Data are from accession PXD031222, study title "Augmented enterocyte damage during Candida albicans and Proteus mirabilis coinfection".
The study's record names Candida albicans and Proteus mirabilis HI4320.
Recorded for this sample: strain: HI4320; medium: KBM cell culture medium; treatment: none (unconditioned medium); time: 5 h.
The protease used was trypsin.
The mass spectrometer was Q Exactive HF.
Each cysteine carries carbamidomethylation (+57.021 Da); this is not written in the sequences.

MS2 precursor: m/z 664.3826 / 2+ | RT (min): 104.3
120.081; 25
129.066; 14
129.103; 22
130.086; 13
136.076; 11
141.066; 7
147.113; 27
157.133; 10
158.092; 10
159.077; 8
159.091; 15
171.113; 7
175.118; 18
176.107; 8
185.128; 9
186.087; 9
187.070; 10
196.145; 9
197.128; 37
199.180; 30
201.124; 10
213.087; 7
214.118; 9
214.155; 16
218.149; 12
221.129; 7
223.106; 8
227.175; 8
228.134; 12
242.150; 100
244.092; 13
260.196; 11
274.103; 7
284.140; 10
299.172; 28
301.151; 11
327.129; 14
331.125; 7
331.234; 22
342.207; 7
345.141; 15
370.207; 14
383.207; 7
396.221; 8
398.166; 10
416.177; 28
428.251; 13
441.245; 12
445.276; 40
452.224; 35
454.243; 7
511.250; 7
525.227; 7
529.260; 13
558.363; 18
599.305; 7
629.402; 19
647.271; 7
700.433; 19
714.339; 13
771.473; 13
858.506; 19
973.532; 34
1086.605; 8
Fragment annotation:
- b2, 129.066
- y1-H2O, 129.103
- y1-NH3, 130.086
- y1, 147.113
- int AAA, 214.118
- a3, 214.155
- b3, 242.150
- y2, 260.196
- int DSA, 274.103
- int AIN, 299.172
- int SAAA, 301.151
- y3, 331.234
- y7-NH3(2+), 342.207
- int DSAA, 345.141
- int AAIN, 370.207
- y4-NH3, 428.251
- y4, 445.276
- y5, 558.363
- y6, 629.402
- y7, 700.433
- y8, 771.473
- y9, 858.506
- y10, 973.532
- y11, 1086.605
Possible peptides:
* GALIDSAAAINALK | high, 99%
Modified residues: none | Precursor error: -0.1 ppm | Explained intensity: 50% | Species: Proteus mirabilis